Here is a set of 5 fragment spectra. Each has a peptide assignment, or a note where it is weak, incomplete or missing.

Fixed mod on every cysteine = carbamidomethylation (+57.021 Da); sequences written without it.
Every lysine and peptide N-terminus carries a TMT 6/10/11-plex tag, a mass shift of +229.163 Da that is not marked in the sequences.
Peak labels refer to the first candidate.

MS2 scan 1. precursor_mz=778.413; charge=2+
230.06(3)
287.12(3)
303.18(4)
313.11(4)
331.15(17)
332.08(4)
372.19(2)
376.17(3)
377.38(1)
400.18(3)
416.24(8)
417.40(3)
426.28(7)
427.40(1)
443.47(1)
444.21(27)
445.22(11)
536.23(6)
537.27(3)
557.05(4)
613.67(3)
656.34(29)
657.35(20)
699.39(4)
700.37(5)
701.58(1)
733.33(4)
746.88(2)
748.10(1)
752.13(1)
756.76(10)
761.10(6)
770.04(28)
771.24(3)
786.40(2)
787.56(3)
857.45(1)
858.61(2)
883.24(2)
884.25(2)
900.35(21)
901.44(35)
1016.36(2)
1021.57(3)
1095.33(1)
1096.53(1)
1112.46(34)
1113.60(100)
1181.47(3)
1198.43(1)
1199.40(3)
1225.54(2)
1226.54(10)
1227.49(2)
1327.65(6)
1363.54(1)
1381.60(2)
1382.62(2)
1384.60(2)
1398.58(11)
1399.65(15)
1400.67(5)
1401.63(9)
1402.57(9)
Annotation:
303.18  a1
331.15  b1
376.17  y1
416.24  a2
426.28  b2-H2O
427.40  b2-H2O M+1
444.21  b2
445.22  b2 M+1
536.23  y2
537.27  y2 M+1
656.34  b4
699.39  y3
786.40  y4
857.45  b6
900.35  y5
1112.46  y7
1225.54  y8
Rank 1: TIPDNSYCK [0.99]

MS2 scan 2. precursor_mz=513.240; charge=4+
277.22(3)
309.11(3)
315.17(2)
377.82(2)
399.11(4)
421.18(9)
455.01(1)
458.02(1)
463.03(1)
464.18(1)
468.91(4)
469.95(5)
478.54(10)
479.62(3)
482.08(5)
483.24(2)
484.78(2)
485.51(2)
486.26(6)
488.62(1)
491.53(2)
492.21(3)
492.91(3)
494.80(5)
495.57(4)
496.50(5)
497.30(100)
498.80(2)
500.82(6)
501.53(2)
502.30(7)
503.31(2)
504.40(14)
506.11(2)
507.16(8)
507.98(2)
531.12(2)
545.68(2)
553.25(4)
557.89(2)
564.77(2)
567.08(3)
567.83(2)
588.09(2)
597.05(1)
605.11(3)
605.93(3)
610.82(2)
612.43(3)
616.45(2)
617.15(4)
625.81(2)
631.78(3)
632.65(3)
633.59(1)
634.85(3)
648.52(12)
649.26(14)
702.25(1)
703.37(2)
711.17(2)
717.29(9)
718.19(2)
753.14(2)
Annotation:
399.11  y3
421.18  b5++
478.54  b9+++
497.30  b2-H2O
617.15  y5
649.26  b8++
717.29  b9++
Rank 1: ERNPDEYYHAM[Oxidation]HSR [0.99]

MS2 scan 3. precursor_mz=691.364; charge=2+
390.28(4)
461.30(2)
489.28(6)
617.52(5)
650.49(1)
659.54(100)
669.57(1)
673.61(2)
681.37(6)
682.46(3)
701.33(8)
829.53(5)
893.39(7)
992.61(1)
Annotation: -
Rank 1: not identified

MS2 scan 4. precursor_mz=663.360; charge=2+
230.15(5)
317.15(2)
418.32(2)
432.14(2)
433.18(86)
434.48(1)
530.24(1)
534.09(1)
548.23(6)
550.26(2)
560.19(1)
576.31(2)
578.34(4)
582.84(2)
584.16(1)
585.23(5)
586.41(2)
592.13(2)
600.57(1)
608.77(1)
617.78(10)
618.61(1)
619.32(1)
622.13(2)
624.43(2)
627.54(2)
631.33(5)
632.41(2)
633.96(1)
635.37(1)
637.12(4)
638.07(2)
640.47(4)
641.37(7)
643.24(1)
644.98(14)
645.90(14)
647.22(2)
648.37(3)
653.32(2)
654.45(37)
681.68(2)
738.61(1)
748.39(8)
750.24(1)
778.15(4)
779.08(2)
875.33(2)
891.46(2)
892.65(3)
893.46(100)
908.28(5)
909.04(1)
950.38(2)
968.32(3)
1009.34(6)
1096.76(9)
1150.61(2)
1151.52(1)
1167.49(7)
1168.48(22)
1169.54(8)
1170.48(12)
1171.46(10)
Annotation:
317.15  b1
418.32  b2
433.18  y2
548.23  y3
578.34  b3
654.45  p-H2O++
748.39  y5
778.15  b5
779.08  b5 M+1
893.46  b6
908.28  y6
1009.34  y7
Rank 1: STCSLDGK [0.99]

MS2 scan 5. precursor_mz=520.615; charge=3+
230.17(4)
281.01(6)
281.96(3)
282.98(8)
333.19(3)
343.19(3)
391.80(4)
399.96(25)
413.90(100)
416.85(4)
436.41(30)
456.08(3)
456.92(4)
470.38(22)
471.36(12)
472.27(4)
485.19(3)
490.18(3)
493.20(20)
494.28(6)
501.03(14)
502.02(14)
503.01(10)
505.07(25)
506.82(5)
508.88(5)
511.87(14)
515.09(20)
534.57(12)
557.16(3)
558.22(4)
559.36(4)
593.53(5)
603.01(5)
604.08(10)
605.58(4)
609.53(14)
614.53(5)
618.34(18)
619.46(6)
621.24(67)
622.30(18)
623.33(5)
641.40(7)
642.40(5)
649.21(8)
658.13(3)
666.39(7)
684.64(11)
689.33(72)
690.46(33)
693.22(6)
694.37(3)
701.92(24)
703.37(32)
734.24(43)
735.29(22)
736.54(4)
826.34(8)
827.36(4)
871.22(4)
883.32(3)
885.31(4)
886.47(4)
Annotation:
333.19  y3
343.19  b1
413.90  b6++
436.41  y7++
470.38  b7++
493.20  y4
494.28  y4 M+1
534.57  b8++
609.53  y11++
614.53  b9++
618.34  b4
619.46  b4 M+1
621.24  y5
622.30  y5 M+1
689.33  b5
690.46  b5 M+1
734.24  y6
735.29  y6 M+1
826.34  b6
827.36  b6 M+1
Rank 1: LGAFAHIQCSAR [0.99]

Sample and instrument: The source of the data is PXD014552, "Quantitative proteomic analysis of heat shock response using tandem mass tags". The sample was sourced from Saccharomyces cerevisiae. MS2 resolution: low (0.5 m/z tolerance).